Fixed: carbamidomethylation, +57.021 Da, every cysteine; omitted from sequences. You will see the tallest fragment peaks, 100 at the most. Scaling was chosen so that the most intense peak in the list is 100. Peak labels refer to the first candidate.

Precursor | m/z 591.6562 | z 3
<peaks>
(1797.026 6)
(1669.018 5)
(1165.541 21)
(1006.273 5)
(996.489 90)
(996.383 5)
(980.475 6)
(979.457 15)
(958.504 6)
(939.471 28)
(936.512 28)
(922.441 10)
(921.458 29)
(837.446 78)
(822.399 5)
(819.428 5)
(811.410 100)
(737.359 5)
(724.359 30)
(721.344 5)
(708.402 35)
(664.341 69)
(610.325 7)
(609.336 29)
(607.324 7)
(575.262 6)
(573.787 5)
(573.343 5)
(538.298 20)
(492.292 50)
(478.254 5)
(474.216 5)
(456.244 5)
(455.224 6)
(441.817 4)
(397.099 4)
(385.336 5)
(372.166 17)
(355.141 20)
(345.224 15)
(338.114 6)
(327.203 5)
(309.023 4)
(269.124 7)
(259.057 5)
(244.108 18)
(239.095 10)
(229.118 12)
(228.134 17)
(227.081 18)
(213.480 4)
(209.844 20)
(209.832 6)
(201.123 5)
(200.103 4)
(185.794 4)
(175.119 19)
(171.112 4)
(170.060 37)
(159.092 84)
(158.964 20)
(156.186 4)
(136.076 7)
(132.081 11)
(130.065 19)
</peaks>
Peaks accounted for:
Y immonium: 136.076
y1: 175.119
b2: 228.134
internal PGN: 269.124
b3: 327.203
b4: 456.244
y4: 538.298
y5: 609.336
b6: 610.325
y6: 708.402
b7: 724.359
b8-H2O: 819.428
b8: 837.446
b9: 936.512
Candidates, best first:
1) VQVEPGNIVEVASYIR, 0.99
Mods: none
Calculated monoisotopic mass: 1771.9468 Da
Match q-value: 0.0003
Protein match: NADH-quinone oxidoreductase subunit C (nuoC, A0A060HQG4)
Protein positions: 99-114
Species: Nitrososphaera viennensis
Precursor neutral mass: 1771.947 Da
Residues the ladder does not order: V1-Q2, P5-G6, S13-I15

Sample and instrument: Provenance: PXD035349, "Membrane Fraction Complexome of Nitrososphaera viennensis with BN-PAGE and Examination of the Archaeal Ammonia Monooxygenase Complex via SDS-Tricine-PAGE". The sample comes from Nitrososphaera viennensis EN76. Recorded for this sample: strain: EN76; material: membrane fraction; medium: freshwater medium with ammonium chloride and pyruvate; setting: continuous bioreactor culture; extract: n-dodecyl-beta-D-maltoside solubilised membrane proteins, gel bands. The proteins underwent trypsin digestion. MS/MS acquired on Q Exactive HF. Where isotope peaks gave a fragment's charge, it was converted to its singly charged m/z.